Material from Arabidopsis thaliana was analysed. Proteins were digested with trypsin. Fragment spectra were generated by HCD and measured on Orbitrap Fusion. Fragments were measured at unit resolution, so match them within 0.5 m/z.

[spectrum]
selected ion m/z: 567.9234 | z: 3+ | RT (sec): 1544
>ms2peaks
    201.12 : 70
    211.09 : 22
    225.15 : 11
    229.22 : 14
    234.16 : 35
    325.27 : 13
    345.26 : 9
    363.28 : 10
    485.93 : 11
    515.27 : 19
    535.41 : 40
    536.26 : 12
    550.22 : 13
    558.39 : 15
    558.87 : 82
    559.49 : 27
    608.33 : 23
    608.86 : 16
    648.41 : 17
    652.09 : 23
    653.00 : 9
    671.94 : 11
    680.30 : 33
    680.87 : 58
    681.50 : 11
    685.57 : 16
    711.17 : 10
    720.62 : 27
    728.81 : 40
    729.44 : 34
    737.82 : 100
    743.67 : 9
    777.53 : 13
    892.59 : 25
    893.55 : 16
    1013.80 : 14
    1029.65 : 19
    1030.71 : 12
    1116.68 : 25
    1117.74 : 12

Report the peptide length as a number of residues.
A total of 16 residues.

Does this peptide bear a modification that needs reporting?
No, there is none to report.

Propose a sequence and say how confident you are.
* EVNGSVSHDEIGDESK - confident

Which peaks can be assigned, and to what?
b2 at 229.22, y2 at 234.16, b3-H2O at 325.27, y3-H2O at 345.26, y3 at 363.28, y9 2+ at 515.27, y5 at 535.41, y5 isotope at 536.26, a6 at 558.39, y10 2+ at 558.87, y11 2+ at 608.33, y6 at 648.41, y12 2+ at 652.09, y13 2+ at 680.30, y14 2+ at 737.82, y7 at 777.53, y8 at 892.59, y8 isotope at 893.55, y9 at 1029.65, y9 isotope at 1030.71, y10 at 1116.68, y10 isotope at 1117.74

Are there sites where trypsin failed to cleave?
Zero missed sites.

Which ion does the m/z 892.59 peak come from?
Peak m/z 892.59 -> y8: the last 8 residues (DEIGDESK), charge 1+.

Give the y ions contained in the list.
y2, y3, y5, y6, y7, y8, y9, y10, y11, y12, y13 and y14.

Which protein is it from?
(thale cress) hypothetical protein (AT9943_LOCUS2835, A0A7G2DXR5), residues 200 to 215; the same sequence is also encoded elsewhere (other genes: 4).